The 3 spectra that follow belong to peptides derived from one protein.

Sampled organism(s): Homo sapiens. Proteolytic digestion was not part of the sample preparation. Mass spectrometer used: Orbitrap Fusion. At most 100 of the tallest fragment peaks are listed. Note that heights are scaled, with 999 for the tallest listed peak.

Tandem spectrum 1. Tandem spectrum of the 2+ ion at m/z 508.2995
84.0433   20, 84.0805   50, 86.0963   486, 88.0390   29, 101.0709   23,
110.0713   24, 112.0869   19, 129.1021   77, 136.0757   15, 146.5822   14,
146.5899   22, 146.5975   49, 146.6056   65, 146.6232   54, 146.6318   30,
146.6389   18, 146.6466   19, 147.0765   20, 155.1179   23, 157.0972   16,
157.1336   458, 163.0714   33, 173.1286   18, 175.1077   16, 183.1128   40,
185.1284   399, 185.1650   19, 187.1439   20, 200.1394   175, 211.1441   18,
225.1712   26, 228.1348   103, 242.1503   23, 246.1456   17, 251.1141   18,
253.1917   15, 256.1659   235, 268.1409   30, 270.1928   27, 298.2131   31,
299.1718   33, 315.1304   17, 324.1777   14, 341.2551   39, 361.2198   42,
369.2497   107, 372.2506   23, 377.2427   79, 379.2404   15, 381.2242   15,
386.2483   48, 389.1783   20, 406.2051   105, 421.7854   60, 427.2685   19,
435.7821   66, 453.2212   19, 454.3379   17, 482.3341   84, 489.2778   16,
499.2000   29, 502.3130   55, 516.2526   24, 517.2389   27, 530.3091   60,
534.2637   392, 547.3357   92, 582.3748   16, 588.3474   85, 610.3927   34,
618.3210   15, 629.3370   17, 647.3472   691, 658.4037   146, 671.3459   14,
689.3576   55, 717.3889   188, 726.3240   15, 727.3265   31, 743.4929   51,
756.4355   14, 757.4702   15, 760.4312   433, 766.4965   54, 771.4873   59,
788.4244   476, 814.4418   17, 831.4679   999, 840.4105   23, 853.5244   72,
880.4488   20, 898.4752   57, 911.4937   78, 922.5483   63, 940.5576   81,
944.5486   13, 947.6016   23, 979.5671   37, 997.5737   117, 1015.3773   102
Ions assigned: y2+ +SG (163.0714), y4+ +RS (406.2051), y5+ +Q (534.2637), y6+ +L (647.3472), y6++ (324.1777), y7+ +L (760.4312), y8+ +A (831.4679), y9+ +L (944.5486), b2+ +AL (185.1284), b3+ +A (256.1659), b4+ +L (369.2497), b5+ +L (482.3341), b6+ +Q (610.3927), b7+ +R (766.4965), b8+ +S (853.5244), b8++ (427.2685), b9+ +S (940.5576), y4-NH3+ (389.1783), y5-H2O+ (516.2526), y5-NH3+ (517.2389), y6-H2O+ (629.3370), y8-NH3+ (814.4418), b9-H2O+ (922.5483), a2+ (157.1336), a4+ (341.2551), a5+ (454.3379), LQ internal (242.1503), LAL internal (298.2131), Imm-Q-NH3 (84.0433), Imm-L/I (86.0963), Imm-Q (101.0709), Imm-R-NH3 (112.0869)
Peptide call: ALALLQRSSG
Confidence: 99%
Likely co-fragmented peptide: NLAENISRV, charge 2, m/z 508.28; its peaks: b2+ (228.1348), b3+ (299.1718), y3+ (361.2198), y5+ (588.3474), y6+ (717.3889), y7+ (788.4244), b8+ (898.4752)

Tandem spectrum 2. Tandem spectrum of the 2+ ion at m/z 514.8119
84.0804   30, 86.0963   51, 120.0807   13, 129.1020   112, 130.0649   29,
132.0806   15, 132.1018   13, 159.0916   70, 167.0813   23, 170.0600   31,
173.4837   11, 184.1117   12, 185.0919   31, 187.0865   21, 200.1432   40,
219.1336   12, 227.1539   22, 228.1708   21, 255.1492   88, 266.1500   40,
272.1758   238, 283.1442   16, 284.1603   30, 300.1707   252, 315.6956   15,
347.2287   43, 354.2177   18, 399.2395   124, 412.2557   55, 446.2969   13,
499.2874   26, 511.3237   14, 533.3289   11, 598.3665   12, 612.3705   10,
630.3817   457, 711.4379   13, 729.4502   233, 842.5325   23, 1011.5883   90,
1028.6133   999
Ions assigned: y1+ +I (132.1018), y2+ +S (219.1336), y3+ +K (347.2287), y4+ +V (446.2969), y5+ +S (533.3289), y6+ +P (630.3817), y6++ (315.6956), y7+ +V (729.4502), y8+ +L (842.5325), b2+ +WL (300.1707), b3+ +V (399.2395), y6-H2O+ (612.3705), y7-H2O+ (711.4379), a2+ (272.1758), precursor+ (1028.6133), PS-H2O internal (167.0813), PS internal (185.0919), VK internal (228.1708), VPS-H2O internal (266.1500), VPS internal (284.1603), PSVK internal (412.2557), PSVKS internal (499.2874), Imm-K-NH3 (84.0804), Imm-L/I (86.0963), Imm-W (159.0916)
Peptide call: WLVPSVKSI
Confidence: 99%

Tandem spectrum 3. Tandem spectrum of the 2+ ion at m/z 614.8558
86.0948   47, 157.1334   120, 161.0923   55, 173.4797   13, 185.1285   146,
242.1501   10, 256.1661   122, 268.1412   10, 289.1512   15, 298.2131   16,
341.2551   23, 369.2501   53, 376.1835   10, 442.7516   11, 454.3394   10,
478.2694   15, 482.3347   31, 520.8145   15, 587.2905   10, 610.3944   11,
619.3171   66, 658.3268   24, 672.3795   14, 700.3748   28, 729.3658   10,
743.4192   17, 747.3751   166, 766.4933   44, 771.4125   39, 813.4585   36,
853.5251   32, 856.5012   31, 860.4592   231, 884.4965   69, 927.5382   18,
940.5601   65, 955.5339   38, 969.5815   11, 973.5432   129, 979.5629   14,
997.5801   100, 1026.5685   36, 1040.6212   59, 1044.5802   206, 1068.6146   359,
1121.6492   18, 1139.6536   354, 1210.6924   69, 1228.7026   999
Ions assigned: y2+ +AA (161.0923), y4+ +GA (289.1512), y5+ +S (376.1835), y7+ +RS (619.3171), y8+ +Q (747.3751), y9+ +L (860.4592), y10+ +L (973.5432), y11+ +A (1044.5802), b2+ +AL (185.1285), b3+ +A (256.1661), b4+ +L (369.2501), b5+ +L (482.3347), b6+ +Q (610.3944), b7+ +R (766.4933), b8+ +S (853.5251), b9+ +S (940.5601), b10+ +G (997.5801), b11+ +A (1068.6146), b12+ +A (1139.6536), y8-H2O+ (729.3658), y10-H2O+ (955.5339), y10-H2O++ (478.2694), y11-H2O+ (1026.5685), b10-H2O+ (979.5629), b12-H2O+ (1121.6492), a2+ (157.1334), a4+ (341.2551), a5+ (454.3394), a10+ (969.5815), a11+ (1040.6212), precursor+ (1228.7026), LQ internal (242.1501), LAL internal (298.2131), Imm-L/I (86.0948)
Peptide call: ALALLQRSSGAAA
Confidence: 99%

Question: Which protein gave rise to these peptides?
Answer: Frizzled-8 (FZD8, Q9H461).

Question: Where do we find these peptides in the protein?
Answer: ALALLQRSSG (15-24), ALALLQRSSGAAA (15-27), WLVPSVKSI (446-454).

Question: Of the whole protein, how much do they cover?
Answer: They cover 22 of 694 residues (3%).